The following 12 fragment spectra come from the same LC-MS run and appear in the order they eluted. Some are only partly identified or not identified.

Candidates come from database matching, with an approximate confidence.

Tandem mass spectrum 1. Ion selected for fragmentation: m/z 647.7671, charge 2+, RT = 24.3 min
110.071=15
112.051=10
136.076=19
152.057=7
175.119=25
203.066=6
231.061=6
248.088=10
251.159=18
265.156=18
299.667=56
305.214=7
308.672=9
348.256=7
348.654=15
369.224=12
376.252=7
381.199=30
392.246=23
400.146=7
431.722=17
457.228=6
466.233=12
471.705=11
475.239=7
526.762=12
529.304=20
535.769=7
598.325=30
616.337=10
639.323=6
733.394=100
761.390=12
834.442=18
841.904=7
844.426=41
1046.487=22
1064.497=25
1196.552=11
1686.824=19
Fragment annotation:
- y2 +DN, 248.088
- b1 +(tmtpro)-S, 392.246
- b2 +H, 529.304
- y2-17, 231.061
- b3-98, 598.325
- b4-98, 761.390
- b4-98^2, 381.199
- b5-98^2, 431.722
- b5-18^2, 471.705
- b6-98^2, 475.239
- b7-98, 1064.497
- H immonium, 110.071
- Y immonium, 136.076
- whole tag, 305.214
Proposed sequence: (tmtpro)-SHS(ph)YTSDN (prob. 95%)
Formula: C44[13C]7H77N12[15N]2O23P | Theoretical neutral mass: 1293.5199 Da | Matched intensity: 33%

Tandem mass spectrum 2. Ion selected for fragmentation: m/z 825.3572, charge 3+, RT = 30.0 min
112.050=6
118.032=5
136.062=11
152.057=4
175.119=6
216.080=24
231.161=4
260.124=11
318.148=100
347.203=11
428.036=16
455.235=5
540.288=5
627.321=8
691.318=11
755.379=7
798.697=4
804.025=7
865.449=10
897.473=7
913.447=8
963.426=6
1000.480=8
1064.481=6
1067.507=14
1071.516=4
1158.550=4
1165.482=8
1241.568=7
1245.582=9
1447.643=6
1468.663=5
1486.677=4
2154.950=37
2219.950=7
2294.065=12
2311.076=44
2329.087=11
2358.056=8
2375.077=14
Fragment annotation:
- y1 +R, 175.119
- y7, 691.318
- y11, 1064.481
- b1^2 +(tmtpro)-R, 231.161
- b5, 963.426
- b7 +SD, 1165.482
- y6-64, 540.288
- y7-64, 627.321
- y8-64, 755.379
- y10-64, 913.447
- y11-64, 1000.480
- y12-64, 1071.516
- y13-64, 1158.550
- y14-64, 1245.582
- y16-64, 1447.643
- b3-98^2, 347.203
- b5-98, 865.449
- b7-98, 1067.507
- b9-98, 1241.568
- b12-98, 1486.677
- parent-64^3, 804.025
Proposed sequence: (tmtpro)-RYS(ph)GDSDSSASSAQSGPM(ox)GAR (prob. 90%)
Formula: C88[13C]7H154N29[15N]2O42PS | Theoretical neutral mass: 2473.0502 Da | Matched intensity: 32%

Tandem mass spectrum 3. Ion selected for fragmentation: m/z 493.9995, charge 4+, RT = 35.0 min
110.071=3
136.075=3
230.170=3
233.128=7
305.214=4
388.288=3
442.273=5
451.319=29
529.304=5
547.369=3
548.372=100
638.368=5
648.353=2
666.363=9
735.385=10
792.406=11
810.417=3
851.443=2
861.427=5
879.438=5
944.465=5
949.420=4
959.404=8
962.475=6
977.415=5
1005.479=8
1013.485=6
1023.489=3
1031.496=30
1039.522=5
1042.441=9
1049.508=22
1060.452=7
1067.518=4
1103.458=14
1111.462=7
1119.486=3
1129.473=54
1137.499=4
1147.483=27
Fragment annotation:
- y1 +K(tmtpro), 451.319
- y2 +P, 548.372
- b1 +(tmtpro)-H, 442.273
- b2 +S, 529.304
- b3 +H, 666.363
- b6 +S(ph)GS, 977.415
- b3-18, 648.353
- b4-98, 735.385
- b5-98, 792.406
- b6-98, 879.438
- b6-18, 959.404
- b7-18, 1060.452
- b8-98, 1067.518
- b8-18, 1147.483
- a3, 638.368
- a6, 949.420
- H immonium, 110.071
- Y immonium, 136.075
- whole tag, 305.214
Proposed sequence: (tmtpro)-HSHS(ph)GSTSPYPK(tmtpro) (prob. 55%); or (tmtpro)-HSHSGS(ph)TSPYPK(tmtpro) (prob. 30%); or (tmtpro)-HSHSGSTS(ph)PYPK(tmtpro) (prob. 10%)

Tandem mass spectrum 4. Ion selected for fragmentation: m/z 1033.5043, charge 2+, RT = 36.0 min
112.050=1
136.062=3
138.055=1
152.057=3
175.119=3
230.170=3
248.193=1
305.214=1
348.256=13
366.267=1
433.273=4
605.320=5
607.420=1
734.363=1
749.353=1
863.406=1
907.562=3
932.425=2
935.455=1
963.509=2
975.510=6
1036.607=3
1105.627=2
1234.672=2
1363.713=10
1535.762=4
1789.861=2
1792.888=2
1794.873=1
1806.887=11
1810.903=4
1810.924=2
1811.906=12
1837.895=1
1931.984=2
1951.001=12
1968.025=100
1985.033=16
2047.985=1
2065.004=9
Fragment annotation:
- y1 +R, 175.119
- y2 +K(tmtpro), 607.420
- y5 +NSV, 907.562
- y6 +E, 1036.607
- b1 +(tmtpro)-Q, 433.273
- b3 +GD, 605.320
- b4 +E, 734.363
- b5 +E, 863.406
- y7-98, 1105.627
- y8-98, 1234.672
- y9-98, 1363.713
- y11-98, 1535.762
- b6-98, 932.425
- whole tag, 305.214
Proposed sequence: (tmtpro)-QGDEES(ph)ENSVK(tmtpro)R (prob. 99%)
Formula: C69[13C]14H139N20[15N]4O34P | Theoretical neutral mass: 2064.9974 Da | Matched intensity: 17%

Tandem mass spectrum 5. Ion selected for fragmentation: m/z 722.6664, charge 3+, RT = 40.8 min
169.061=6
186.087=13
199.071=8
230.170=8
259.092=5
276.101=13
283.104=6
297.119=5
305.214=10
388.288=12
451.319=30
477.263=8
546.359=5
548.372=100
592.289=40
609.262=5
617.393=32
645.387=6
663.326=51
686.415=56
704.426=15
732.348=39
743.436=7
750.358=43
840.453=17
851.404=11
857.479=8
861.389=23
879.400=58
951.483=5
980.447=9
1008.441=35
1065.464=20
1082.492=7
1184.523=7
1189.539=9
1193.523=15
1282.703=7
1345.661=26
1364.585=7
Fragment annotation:
- y1 +K(tmtpro), 451.319
- y2 +P, 548.372
- b2 +(tmtpro)-GD, 477.263
- b3 +D, 592.289
- b4 +A, 663.326
- b5 +S, 750.358
- b6 +E, 879.400
- b7 +E, 1008.441
- b8 +G, 1065.464
- b9 +Q, 1193.523
- b11 +NG, 1364.585
- y3-98, 617.393
- y4-98, 704.426
- b5-18, 732.348
- b6-18, 861.389
- a6, 851.404
- a7, 980.447
- int. GQ, 186.087
- int. EE, 259.092
- whole tag, 305.214
Proposed sequence: (tmtpro)-GDDASEEGQNGSS(ph)PK(tmtpro) (prob. 95%)
Formula: C72[13C]14H139N20[15N]4O38P | Theoretical neutral mass: 2164.9771 Da | Matched intensity: 72%

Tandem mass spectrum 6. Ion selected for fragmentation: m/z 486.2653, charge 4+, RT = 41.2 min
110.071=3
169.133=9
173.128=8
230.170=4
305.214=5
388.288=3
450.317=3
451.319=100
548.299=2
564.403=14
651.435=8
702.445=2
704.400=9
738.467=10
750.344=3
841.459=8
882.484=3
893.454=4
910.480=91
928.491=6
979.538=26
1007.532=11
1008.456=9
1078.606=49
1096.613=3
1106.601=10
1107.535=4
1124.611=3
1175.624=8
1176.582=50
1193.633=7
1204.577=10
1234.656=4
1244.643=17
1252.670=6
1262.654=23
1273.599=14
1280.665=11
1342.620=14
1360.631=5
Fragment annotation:
- y1 +K(tmtpro), 451.319
- y2 +I, 564.403
- y3 +S, 651.435
- y4 +S, 738.467
- b2 +(tmtpro)-NE, 548.299
- b3 +R, 704.400
- b4 +H, 841.459
- b5 +S(ph), 1008.456
- b7 +PV, 1204.577
- b5-98, 910.480
- b6-98, 1007.532
- b7-98, 1106.601
- b8-98, 1193.633
- b8-18, 1273.599
- b9-98, 1280.665
- b9-18, 1360.631
- a7, 1176.582
- H immonium, 110.071
- whole tag, 305.214
Proposed sequence: (tmtpro)-NERHS(ph)PVSSIK(tmtpro) (prob. 99%)
Formula: C68[13C]14H139N20[15N]4O27P | Theoretical neutral mass: 1941.0330 Da | Matched intensity: 65%

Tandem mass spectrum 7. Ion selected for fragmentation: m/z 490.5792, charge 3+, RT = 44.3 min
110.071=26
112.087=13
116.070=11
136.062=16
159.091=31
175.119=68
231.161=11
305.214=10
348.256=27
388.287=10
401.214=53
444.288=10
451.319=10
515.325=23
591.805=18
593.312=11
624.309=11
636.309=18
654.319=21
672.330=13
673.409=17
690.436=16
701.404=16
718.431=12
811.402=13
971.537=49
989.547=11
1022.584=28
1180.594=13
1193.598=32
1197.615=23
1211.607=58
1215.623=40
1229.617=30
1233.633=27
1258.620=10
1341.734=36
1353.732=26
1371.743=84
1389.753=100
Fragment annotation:
- y1 +R, 175.119
- y3 +PE, 401.214
- b1^2 +(tmtpro)-R, 231.161
- b3 +AW, 718.431
- y6-98, 654.319
- b2-17, 515.325
- b3-17, 701.404
- b6-98, 971.537
- b8-98, 1197.615
- a3, 690.436
- R-17 immonium, 112.087
- W immonium, 159.091
- whole tag, 305.214
Proposed sequence: (tmtpro)-RAWPSS(ph)PER (prob. 85%); or (tmtpro)-RAWPS(ph)SPER (prob. 10%)
Formula: C55[13C]7H98N17[15N]2O20P | Theoretical neutral mass: 1468.7149 Da | Matched intensity: 33%

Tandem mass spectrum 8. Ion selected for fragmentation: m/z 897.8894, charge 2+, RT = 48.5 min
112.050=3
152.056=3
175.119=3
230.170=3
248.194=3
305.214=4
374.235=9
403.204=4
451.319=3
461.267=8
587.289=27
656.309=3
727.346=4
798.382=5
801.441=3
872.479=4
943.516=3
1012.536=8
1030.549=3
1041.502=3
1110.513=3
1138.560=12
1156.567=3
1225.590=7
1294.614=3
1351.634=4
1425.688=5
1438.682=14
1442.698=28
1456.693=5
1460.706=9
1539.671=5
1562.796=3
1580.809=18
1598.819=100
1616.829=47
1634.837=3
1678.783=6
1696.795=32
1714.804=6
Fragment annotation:
- y1 +R, 175.119
- y5, 403.204
- y7 +PS, 587.289
- y9-98, 727.346
- y10-98, 798.382
- y14-98, 1138.560
- y15-98, 1225.590
- b2-98, 461.267
- b6-98, 801.441
- b7-98, 872.479
- b8-98, 943.516
- b9-98, 1110.513
- whole tag, 305.214
Proposed sequence: (tmtpro)-S(ph)SPGSVAAS(ph)PSGGGGR (prob. 95%)
Formula: C60[13C]7H114N20[15N]2O31P2 | Theoretical neutral mass: 1793.7671 Da | Matched intensity: 21%

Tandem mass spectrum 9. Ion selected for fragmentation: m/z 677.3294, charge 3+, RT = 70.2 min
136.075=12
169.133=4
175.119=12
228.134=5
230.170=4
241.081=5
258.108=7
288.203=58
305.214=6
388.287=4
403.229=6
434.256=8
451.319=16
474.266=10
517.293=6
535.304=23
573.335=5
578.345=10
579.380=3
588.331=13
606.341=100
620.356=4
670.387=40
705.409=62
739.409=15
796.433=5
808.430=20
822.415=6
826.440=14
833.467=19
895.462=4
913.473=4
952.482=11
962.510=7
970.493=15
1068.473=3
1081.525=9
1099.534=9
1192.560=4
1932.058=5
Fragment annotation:
- y1 +R, 175.119
- y2 +I, 288.203
- y3 +D, 403.229
- y4 +A, 474.266
- y5 +V, 573.335
- y6 +P, 670.387
- y10, 1068.473
- b1 +(tmtpro)-E, 434.256
- b2 +T, 535.304
- b3 +A, 606.341
- b4 +V, 705.409
- b5 +Q, 833.467
- b6 +E, 962.510
- y7-98, 739.409
- y8-98, 826.440
- y9-98, 913.473
- y10-98, 970.493
- y11-98, 1099.534
- b2-18, 517.293
- b3-18, 588.331
- a3, 578.345
- int. VQ, 228.134
- int. QE, 258.108
- whole tag, 305.214
Proposed sequence: (tmtpro)-ETAVQEGSSS(ph)PVADIR (prob. 95%)
Formula: C75[13C]7H138N21[15N]2O34P | Theoretical neutral mass: 2028.9690 Da | Matched intensity: 80%

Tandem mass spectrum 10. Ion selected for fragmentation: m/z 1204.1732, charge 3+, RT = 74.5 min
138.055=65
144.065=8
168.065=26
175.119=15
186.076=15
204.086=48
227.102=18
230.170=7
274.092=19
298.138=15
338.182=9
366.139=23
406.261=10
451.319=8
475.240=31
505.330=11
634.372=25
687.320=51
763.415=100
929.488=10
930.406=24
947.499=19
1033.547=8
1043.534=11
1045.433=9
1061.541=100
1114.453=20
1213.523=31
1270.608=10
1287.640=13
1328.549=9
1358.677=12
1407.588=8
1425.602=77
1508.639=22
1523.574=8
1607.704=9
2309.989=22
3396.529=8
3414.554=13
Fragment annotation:
- y1 +R, 175.119
- y2 +Y, 338.182
- y3 +H, 475.240
- y5 +PD, 687.320
- y7 +NE, 930.406
- y8 +D, 1045.433
- y12, 1523.574
- b1 +(tmtpro)-T, 406.261
- b2 +V, 505.330
- b3 +E, 634.372
- b4 +E, 763.415
- b6 +PS, 947.499
- b7 +N, 1061.541
- b9 +PE, 1287.640
- b10 +A, 1358.677
- y9-98, 1114.453
- y10-98, 1213.523
- y11-98, 1328.549
- y12-98, 1425.602
- b6-18, 929.488
- b7-18, 1043.534
- b9-17, 1270.608
- a7, 1033.547
- int. EP, 227.102
- int. PEA, 298.138
Proposed sequence: (tmtpro)-TVEEPSNPEASSSTSVT(ph)PDVS(ph)DNEPDHYR (prob. 40%); or (tmtpro)-TVEEPSNPEASSSTS(ph)VTPDVS(ph)DNEPDHYR (prob. 15%); or (tmtpro)-TVEEPSNPEASS(ph)STSVTPDVS(ph)DNEPDHYR (prob. 15%); or (tmtpro)-TVEEPSNPEASSS(ph)TSVTPDVS(ph)DNEPDHYR (prob. 15%)

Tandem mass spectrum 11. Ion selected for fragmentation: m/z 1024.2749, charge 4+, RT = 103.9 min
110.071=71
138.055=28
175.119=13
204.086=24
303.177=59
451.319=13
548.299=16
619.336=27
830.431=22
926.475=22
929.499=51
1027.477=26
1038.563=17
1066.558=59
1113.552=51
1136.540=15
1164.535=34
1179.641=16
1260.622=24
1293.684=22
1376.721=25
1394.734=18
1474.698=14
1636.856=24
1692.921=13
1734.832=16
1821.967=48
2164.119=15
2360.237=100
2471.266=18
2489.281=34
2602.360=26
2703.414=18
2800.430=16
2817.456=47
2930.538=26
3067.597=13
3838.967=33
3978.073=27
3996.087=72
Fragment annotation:
- y1 +R, 175.119
- y2 +Q, 303.177
- y9, 1113.552
- y10 +F, 1260.622
- y11 +K(tmtpro), 1692.921
- y12 +E, 1821.967
- y15 +NID, 2164.119
- y17 +PV, 2360.237
- y18 +E, 2489.281
- y18^3, 830.431
- y19 +I, 2602.360
- y20 +T, 2703.414
- y21 +N, 2817.456
- y22 +I, 2930.538
- y23 +H, 3067.597
- b7, 1027.477
- b8 +H, 1164.535
- b13, 1734.832
- y18-18, 2471.266
- y21-17, 2800.430
- b3-98, 548.299
- b4-98, 619.336
- b7-98, 929.499
- b8-98, 1066.558
- b9-98, 1179.641
- b10-98, 1293.684
- b11-98, 1394.734
- b11-18, 1474.698
- b13-98, 1636.856
- a8, 1136.540
- H immonium, 110.071
Proposed sequence: (tmtpro)-S(ph)SSAPNVHINTIEPVNIDEK(tmtpro)FPEVELQDQR (prob. 85%); or (tmtpro)-SSS(ph)APNVHINTIEPVNIDEK(tmtpro)FPEVELQDQR (prob. 10%); or (tmtpro)-SS(ph)SAPNVHINTIEPVNIDEK(tmtpro)FPEVELQDQR (prob. 5%)
Formula: C163[13C]14H284N43[15N]4O61P | Theoretical neutral mass: 4093.0654 Da | Matched intensity: 78%

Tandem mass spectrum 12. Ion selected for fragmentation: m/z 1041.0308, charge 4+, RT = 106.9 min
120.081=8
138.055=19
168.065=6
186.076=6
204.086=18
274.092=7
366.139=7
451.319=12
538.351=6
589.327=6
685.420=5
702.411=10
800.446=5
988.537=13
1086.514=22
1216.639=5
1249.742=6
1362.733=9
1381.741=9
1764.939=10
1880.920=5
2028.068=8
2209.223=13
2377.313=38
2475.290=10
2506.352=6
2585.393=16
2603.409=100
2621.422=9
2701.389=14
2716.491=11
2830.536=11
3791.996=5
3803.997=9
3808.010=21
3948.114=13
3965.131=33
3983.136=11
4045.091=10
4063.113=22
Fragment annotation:
- y5, 589.327
- y8 +EVK(tmtpro), 1249.742
- y19, 2475.290
- y21 +PE, 2701.389
- b7, 1086.514
- y17-98, 2209.223
- y19-98, 2377.313
- y20-98, 2506.352
- y21-98, 2603.409
- y22-98, 2716.491
- y23-98, 2830.536
- b4-98, 702.411
- b7-98, 988.537
- b10-98, 1362.733
- F immonium, 120.081
Proposed sequence: (tmtpro)-S(ph)QSLTNAFNLPEPAPPRPSLS(ph)QDEVK(tmtpro)AETIR (prob. 40%); or (tmtpro)-S(ph)QSLTNAFNLPEPAPPRPS(ph)LSQDEVK(tmtpro)AETIR (prob. 30%); or (tmtpro)-SQS(ph)LTNAFNLPEPAPPRPSLS(ph)QDEVK(tmtpro)AETIR (prob. 5%)

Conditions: The sample was prepared from Rattus norvegicus. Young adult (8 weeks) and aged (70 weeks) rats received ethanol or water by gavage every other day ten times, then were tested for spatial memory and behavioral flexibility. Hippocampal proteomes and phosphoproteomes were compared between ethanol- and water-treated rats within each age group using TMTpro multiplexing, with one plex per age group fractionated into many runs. Recorded for this sample: material: hippocampus; time: aged (70 weeks old at start); extract: phosphopeptide enrichment; tmt mix: ethanol gavage and water gavage rats; fraction: 11. For digestion, trypsin was used. Data acquired on Q Exactive HF.